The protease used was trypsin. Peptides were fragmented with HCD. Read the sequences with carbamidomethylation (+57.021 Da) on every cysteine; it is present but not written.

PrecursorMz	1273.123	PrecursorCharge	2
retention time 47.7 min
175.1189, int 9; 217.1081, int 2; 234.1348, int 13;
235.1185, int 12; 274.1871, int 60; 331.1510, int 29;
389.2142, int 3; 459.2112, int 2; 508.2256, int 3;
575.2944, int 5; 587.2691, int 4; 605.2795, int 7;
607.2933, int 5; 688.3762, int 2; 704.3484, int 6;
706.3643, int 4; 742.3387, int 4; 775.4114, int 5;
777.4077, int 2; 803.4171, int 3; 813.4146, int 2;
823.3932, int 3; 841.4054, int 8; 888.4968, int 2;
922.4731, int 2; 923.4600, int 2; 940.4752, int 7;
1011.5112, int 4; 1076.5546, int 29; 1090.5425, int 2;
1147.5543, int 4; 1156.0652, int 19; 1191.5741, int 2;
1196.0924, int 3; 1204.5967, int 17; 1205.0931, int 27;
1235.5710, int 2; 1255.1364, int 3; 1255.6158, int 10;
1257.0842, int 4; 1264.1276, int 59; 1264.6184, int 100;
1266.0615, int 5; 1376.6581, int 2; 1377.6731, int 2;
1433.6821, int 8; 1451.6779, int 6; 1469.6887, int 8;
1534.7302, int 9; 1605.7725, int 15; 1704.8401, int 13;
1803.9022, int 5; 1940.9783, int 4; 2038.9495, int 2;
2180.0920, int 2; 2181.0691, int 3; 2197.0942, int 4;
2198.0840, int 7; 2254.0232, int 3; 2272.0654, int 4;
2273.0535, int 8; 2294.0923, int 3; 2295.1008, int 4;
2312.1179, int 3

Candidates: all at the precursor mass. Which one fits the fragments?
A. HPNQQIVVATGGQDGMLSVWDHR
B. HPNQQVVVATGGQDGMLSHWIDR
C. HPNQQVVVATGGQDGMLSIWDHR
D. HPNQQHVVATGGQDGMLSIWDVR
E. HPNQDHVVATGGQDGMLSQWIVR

HPNQQHVVATGGQDGMLSIWDVR, choice D. How many b and y ions match? 7 for A, 10 for B, 10 for C, 27 for D and 8 for E.

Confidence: near certain, 99%
Fragment matches:
m/z 1264.62: parent-NH3^2
m/z 274.19: y(2)
m/z 1264.13: parent-H2O^2
m/z 1076.55: y(9)
m/z 331.15: b(3)-H2O
m/z 1205.09: y(22)^2 M+1
m/z 1156.07: y(21)^2
m/z 1204.60: y(22)^2
m/z 1605.77: y(15)
m/z 1704.84: y(16)
m/z 235.12: b(2)
m/z 175.12: y(1)
m/z 1534.73: y(14)
m/z 2273.05: b(21) M+1
m/z 1433.68: y(13)
m/z 1469.69: b(14)
m/z 841.41: b(7)
m/z 940.48: b(8)
m/z 605.28: b(5)
m/z 2198.08: y(20) M+1
m/z 704.35: int(PNQQHV)
m/z 1451.68: b(14)-H2O
m/z 575.29: y(4)
m/z 775.41: y(6)
m/z 1803.90: y(17)
m/z 1147.55: y(21)-NH3^2
m/z 2272.07: b(21)
m/z 2295.10: y(21)-NH3 M+1
m/z 2197.09: y(20)
m/z 1940.98: y(18)
m/z 742.34: b(6)
m/z 587.27: b(5)-H2O
m/z 1011.51: b(9)
m/z 508.23: int(NQQH)
m/z 389.21: y(3)
m/z 2254.02: b(21)-H2O
m/z 823.39: b(7)-H2O
m/z 2294.09: y(21)-NH3
m/z 1377.67: y(12) M+1
m/z 888.50: y(7)
m/z 688.38: y(5)
m/z 1090.54: y(20)-NH3^2
m/z 922.47: b(8)-H2O
m/z 459.21: b(4)-H2O
m/z 813.41: a(7)
m/z 1191.57: y(10)
m/z 1376.66: y(12)
m/z 217.11: b(2)-H2O